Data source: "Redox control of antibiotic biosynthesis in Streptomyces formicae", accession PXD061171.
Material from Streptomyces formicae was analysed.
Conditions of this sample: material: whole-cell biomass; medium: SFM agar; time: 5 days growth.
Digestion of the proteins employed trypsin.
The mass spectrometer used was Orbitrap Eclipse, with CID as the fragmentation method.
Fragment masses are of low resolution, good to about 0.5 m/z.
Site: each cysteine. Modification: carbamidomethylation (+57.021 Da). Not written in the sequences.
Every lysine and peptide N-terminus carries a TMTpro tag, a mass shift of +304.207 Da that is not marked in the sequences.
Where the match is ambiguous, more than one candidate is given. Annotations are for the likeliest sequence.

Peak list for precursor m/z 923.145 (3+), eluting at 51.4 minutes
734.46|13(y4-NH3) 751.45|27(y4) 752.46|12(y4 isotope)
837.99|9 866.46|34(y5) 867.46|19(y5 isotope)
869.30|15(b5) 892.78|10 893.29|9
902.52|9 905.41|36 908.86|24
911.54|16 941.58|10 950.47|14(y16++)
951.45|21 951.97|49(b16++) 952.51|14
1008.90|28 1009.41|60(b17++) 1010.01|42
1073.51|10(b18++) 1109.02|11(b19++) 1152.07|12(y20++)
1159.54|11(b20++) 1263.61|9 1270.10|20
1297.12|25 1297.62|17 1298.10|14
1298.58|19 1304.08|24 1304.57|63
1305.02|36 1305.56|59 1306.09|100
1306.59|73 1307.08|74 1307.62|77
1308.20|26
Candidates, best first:
- CTTSN(deam)PGRPAGTPALDDQATK: 25%
Observed mass: 2766.413 Da